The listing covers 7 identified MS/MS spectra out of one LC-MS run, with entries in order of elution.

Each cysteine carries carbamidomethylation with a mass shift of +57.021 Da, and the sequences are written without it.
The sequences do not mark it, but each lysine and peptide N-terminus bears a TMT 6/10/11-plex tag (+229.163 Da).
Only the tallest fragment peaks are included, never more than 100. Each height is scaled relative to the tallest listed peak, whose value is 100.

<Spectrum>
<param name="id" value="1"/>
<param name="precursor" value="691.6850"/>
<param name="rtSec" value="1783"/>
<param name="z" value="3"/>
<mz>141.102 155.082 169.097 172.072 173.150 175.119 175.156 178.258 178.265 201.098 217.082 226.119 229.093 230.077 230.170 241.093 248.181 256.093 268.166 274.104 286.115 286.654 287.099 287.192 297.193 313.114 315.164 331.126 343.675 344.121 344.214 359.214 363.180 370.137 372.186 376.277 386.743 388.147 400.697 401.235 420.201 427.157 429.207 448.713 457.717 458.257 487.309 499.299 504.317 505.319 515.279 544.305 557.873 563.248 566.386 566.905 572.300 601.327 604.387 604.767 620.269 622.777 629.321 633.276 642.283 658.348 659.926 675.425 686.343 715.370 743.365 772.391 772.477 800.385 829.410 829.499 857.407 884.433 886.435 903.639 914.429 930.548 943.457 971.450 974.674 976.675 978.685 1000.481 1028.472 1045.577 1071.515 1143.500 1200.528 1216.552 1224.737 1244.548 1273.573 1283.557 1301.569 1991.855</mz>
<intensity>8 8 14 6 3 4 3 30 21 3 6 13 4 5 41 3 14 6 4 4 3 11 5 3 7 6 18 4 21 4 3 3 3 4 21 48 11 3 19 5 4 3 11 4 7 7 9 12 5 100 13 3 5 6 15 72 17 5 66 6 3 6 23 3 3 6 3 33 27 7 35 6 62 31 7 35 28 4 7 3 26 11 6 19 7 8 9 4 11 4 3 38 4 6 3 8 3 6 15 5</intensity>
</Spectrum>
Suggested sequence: GGGGGGGGGGGGGGDTGPAVEK [0.99]
Observed mass: 2072.033 Da
Residues the ladder does not order: none
Ions assigned: 141.102 (internal-PA-CO), 155.082 (internal-GP), 169.097 (internal-PA), 172.072 (internal-GGG), 217.082 (internal-DT), 226.119 (internal-GPA), 229.093 (internal-GGGG), 230.077 (internal-GGD), 230.170 (whole tag), 256.093 (internal-GDT-H2O), 268.166 (internal-PAV), 274.104 (internal-GDT), 287.099 (internal-GGGD), 287.192 (b1), 331.126 (internal-GGDT), 344.214 (b2), 376.277 (y1), 386.743 (y5^2), 401.235 (b3), 458.257 (b4), 487.309 (y2-H2O), 505.319 (y2), 515.279 (b5), 544.305 (a6), 572.300 (b6), 601.327 (a7), 604.387 (y3), 629.321 (b7), 658.348 (a8), 675.425 (y4), 686.343 (b8), 715.370 (a9), 743.365 (b9), 772.391 (a10), 772.477 (y5), 800.385 (b10), 829.410 (a11), 829.499 (y6), 857.407 (b11), 886.435 (a12), 914.429 (b12), 930.548 (y7), 943.457 (a13), 971.450 (b13), 1000.481 (a14), 1028.472 (b14), 1045.577 (y8), 1143.500 (b15), 1216.552 (a16), 1244.548 (b16), 1273.573 (a17), 1283.557 (b17-H2O), 1301.569 (b17)

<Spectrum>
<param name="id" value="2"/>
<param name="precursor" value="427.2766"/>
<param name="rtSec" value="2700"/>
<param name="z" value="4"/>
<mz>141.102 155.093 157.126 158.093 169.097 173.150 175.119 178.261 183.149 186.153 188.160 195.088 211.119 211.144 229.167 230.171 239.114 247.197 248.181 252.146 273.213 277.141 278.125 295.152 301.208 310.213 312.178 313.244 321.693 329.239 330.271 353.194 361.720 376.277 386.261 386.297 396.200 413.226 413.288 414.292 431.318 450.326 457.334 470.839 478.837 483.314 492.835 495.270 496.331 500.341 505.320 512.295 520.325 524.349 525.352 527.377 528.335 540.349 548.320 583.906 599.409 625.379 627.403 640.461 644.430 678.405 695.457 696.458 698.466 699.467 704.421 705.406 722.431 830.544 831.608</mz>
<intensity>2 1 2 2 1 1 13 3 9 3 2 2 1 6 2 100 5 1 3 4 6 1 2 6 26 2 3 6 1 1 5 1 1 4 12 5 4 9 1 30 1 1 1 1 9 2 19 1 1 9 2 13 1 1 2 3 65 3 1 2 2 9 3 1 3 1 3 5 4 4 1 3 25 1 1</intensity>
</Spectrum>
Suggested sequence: ALNVKPLVTHR [0.99]
Observed mass: 1705.077 Da
Residues the ladder does not order: none
Ions assigned: 158.093 (y1-NH3), 175.119 (y1), 183.149 (internal-PL-CO), 211.119 (internal-TH-CO), 211.144 (internal-PL), 230.171 (whole tag), 239.114 (internal-TH), 273.213 (a1), 295.152 (y2-NH3), 301.208 (b1), 310.213 (internal-PLV), 312.178 (y2), 361.720 (y6^2), 386.297 (a2), 396.200 (y3-NH3), 413.226 (y3), 414.292 (b2), 457.334 (internal-VK), 492.835 (b5^2), 495.270 (y4-NH3), 500.341 (a3), 512.295 (y4), 528.335 (b3), 540.349 (y7^2), 548.320 (internal-PLVTH), 599.409 (a4), 625.379 (y5), 627.403 (b4), 704.421 (y6-H2O), 705.406 (y6-NH3), 722.431 (y6)

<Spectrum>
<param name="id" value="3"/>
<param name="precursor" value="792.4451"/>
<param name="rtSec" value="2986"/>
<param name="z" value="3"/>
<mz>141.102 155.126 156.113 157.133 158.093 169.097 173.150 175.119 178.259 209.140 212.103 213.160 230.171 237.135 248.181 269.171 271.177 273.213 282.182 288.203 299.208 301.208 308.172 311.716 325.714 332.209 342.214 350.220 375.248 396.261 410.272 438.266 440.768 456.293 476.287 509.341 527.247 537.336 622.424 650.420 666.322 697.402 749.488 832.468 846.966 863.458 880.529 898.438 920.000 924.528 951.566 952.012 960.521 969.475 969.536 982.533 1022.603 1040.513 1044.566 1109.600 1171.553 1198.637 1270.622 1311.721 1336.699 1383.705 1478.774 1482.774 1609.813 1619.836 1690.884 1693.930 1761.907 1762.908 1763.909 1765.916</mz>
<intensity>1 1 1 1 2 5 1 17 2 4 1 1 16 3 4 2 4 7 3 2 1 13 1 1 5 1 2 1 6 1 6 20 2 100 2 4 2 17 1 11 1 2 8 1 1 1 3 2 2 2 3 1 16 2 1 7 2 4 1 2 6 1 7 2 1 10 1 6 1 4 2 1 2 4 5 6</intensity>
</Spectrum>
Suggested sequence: AHVIVMAATNRPNSIDPALR [0.99]
Observed mass: 2374.313 Da
Residues the ladder does not order: T9-R11, P12-D16, P17-A18
Ions assigned: 141.102 (internal-PA-CO), 158.093 (y1-NH3), 169.097 (internal-PA), 175.119 (y1), 209.140 (internal-HV-CO), 212.103 (internal-PN), 213.160 (internal-VI), 230.171 (whole tag), 237.135 (internal-HV), 269.171 (b3^2), 271.177 (y2-NH3), 273.213 (a1), 282.182 (internal-PAL), 288.203 (y2), 301.208 (b1), 325.714 (b4^2), 342.214 (y3-NH3), 350.220 (internal-HVI), 375.248 (b5^2), 410.272 (a2), 438.266 (b2), 440.768 (b6^2), 456.293 (y4), 476.287 (b7^2), 509.341 (a3), 527.247 (internal-PNSID), 537.336 (b3), 622.424 (a4), 650.420 (b4), 697.402 (b11^2), 749.488 (b5), 863.458 (y16^2), 880.529 (b6), 920.000 (y17^2), 951.566 (b7), 952.012 (b16-NH3^2), 960.521 (b16^2), 969.536 (y18^2), 982.533 (y9), 1022.603 (b8), 1044.566 (b18^2), 1336.699 (y12-NH3), 1478.774 (y14-NH3), 1609.813 (y15-NH3)

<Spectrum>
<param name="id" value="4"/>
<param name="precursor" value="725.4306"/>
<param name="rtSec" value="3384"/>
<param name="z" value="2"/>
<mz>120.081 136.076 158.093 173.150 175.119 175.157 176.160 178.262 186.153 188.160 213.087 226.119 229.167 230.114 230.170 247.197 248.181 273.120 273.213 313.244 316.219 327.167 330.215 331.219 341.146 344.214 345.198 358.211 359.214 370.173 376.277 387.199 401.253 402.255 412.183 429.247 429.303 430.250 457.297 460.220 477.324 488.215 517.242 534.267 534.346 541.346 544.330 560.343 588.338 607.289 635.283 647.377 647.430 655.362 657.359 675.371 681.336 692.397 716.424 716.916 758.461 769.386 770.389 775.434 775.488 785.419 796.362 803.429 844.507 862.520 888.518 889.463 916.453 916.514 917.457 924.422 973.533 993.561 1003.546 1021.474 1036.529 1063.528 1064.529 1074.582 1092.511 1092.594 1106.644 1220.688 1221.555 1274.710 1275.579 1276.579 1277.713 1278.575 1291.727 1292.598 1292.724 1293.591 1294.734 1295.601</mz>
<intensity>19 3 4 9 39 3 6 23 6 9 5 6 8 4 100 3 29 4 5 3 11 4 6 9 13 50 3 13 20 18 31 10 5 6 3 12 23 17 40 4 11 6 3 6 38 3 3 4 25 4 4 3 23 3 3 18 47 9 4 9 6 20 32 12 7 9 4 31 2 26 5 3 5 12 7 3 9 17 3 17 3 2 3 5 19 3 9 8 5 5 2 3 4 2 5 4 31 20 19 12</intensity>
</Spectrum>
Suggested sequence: NLMSQLGTK [0.99]
Observed mass: 1448.847 Da
Residues the ladder does not order: none
Ions assigned: 230.170 (whole tag), 316.219 (a1), 344.214 (b1), 376.277 (y1), 429.303 (a2), 457.297 (b2), 460.220 (internal-LMSQ), 477.324 (y2), 534.346 (y3), 560.343 (a3), 588.338 (b3), 647.377 (a4), 647.430 (y4), 657.359 (b4-H2O), 675.371 (b4), 716.424 (precursor-H2O^2), 716.916 (precursor-NH3^2), 758.461 (y5-NH3), 775.434 (a5), 775.488 (y5), 785.419 (b5-H2O), 803.429 (b5), 844.507 (y6-H2O), 862.520 (y6), 888.518 (a6), 916.514 (b6), 973.533 (b7), 993.561 (y7), 1074.582 (b8), 1106.644 (y8)
Further peaks fit a co-eluting peptide: EAPQDFFPDR [z=2] - 175.119 (y1), 387.199 (y3), 430.250 (b2), 534.267 (y4), 655.362 (b4), 681.336 (y5), 770.389 (b5), 796.362 (y6), 917.457 (b6), 924.422 (y7), 1021.474 (y8), 1064.529 (b7), 1092.511 (y9)

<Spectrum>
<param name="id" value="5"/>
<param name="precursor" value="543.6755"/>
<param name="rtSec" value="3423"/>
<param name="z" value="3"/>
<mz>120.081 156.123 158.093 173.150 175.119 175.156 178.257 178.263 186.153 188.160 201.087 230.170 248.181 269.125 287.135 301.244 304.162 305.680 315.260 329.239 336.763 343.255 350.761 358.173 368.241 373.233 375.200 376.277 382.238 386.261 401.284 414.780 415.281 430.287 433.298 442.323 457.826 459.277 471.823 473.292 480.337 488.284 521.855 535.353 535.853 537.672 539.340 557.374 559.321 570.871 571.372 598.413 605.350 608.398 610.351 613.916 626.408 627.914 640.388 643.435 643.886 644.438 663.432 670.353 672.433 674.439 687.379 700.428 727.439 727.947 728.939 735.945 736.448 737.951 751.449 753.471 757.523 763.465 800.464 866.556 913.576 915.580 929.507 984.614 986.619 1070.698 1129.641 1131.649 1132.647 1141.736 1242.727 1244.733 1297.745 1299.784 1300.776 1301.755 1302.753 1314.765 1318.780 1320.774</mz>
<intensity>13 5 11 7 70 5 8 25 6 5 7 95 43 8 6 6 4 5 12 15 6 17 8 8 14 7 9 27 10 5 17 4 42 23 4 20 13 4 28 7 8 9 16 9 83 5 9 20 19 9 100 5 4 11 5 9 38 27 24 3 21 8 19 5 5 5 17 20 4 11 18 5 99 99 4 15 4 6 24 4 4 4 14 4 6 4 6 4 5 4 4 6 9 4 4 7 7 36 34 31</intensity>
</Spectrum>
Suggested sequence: LKELQAIAER [0.99]
Observed mass: 1628.005 Da
Residues the ladder does not order: none
Ions assigned: 158.093 (y1-NH3), 175.119 (y1), 230.170 (whole tag), 287.135 (y2-NH3), 304.162 (y2), 315.260 (a1), 343.255 (b1), 350.761 (b2^2), 358.173 (y3-NH3), 375.200 (y3), 415.281 (b3^2), 471.823 (b4^2), 488.284 (y4), 535.853 (b5^2), 537.672 (precursor-H2O^3), 559.321 (y5), 571.372 (b6^2), 627.914 (b7^2), 643.886 (y9^2), 663.432 (b8^2), 670.353 (y6-NH3), 687.379 (y6), 727.947 (b9^2), 800.464 (y7), 929.507 (y8), 1070.698 (b5), 1141.736 (b6)

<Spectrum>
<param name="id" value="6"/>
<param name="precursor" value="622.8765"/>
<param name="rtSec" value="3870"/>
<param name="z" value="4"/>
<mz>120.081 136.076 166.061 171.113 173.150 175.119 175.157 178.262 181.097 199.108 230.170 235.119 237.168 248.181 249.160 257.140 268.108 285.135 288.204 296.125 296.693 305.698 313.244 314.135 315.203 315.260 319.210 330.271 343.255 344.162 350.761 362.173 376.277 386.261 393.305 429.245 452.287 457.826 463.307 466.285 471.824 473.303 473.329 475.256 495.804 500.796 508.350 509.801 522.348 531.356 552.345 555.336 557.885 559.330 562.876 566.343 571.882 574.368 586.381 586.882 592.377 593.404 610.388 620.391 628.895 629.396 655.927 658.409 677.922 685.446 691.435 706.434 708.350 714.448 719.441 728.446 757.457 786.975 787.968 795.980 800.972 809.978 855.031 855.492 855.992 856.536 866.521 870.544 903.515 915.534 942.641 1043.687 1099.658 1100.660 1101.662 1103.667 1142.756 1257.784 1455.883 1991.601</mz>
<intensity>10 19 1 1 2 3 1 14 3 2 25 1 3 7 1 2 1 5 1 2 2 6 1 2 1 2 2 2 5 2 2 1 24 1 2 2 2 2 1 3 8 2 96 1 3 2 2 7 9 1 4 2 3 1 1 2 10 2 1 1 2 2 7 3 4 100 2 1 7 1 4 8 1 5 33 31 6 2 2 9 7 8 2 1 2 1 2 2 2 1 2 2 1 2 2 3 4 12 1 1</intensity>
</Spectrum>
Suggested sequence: IKLETVDPTYIFHPK [0.99]
Observed mass: 2487.477 Da
Residues the ladder does not order: L3-E4
Ions assigned: 120.081 (immonium F), 136.076 (immonium Y), 171.113 (internal-PT-CO), 181.097 (internal-PT-H2O), 199.108 (internal-PT), 230.170 (whole tag), 235.119 (internal-HP), 237.168 (y2^2), 257.140 (internal-FH-CO), 285.135 (internal-FH), 296.125 (internal-DPT-H2O), 305.698 (y3^2), 314.135 (internal-DPT), 315.260 (a1), 343.255 (b1), 344.162 (internal-PTY-H2O), 350.761 (b2^2), 362.173 (internal-PTY), 376.277 (y1), 463.307 (b4-NH3^2), 471.824 (b4^2), 473.329 (y2), 475.256 (internal-PTYI), 522.348 (b5^2), 562.876 (b6-H2O^2), 571.882 (b6^2), 592.377 (y3-H2O), 610.388 (y3), 620.391 (b7-H2O^2), 629.396 (b7^2), 677.922 (b8^2), 719.441 (b9-H2O^2), 728.446 (b9^2), 757.457 (y4), 800.972 (b10-H2O^2), 809.978 (b10^2), 866.521 (b11^2), 870.544 (y5), 942.641 (b4), 1043.687 (b5), 1142.756 (b6), 1257.784 (b7), 1455.883 (b9)

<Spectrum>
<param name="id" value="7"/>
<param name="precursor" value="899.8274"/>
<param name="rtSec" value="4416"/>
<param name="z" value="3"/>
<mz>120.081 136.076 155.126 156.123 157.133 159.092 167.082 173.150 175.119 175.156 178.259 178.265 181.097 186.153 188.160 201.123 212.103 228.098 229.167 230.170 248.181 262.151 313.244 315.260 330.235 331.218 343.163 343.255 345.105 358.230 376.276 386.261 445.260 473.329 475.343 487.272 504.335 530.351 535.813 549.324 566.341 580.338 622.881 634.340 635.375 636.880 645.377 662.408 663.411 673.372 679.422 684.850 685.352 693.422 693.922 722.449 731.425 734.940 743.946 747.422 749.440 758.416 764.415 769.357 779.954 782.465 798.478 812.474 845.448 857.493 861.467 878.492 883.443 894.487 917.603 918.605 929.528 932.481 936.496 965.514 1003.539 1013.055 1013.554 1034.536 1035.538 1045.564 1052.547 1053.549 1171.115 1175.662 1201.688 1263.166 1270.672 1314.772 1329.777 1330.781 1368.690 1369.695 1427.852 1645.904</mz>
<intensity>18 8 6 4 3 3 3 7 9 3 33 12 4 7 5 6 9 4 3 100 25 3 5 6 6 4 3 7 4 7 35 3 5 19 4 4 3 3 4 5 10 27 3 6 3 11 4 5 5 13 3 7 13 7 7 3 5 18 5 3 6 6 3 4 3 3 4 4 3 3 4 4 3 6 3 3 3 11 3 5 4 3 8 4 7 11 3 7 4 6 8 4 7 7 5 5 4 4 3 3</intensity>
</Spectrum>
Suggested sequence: QSIDALKDWFRDEMQK [0.99]
Observed mass: 2696.460 Da
Residues the ladder does not order: I3-D4, A5-L6, K7-D8, W9-F10, R11-D12
Ions assigned: 120.081 (immonium F), 159.092 (immonium W), 230.170 (whole tag), 330.235 (a1), 358.230 (b1), 376.276 (y1), 445.260 (b2), 504.335 (y2), 530.351 (a3), 635.375 (y3), 645.377 (a4), 673.372 (b4), 684.850 (y8^2), 764.415 (y4), 857.493 (b6), 1013.055 (y12^2), 1035.538 (y6), 1329.777 (b8), 1330.781 (b8 M+1), 1368.690 (y8), 1369.695 (y8 M+1), 1645.904 (b10-NH3)

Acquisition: This sample is of Cricetulus griseus origin. Protein cleavage by trypsin. These are HCD spectra acquired on Orbitrap Fusion Lumos.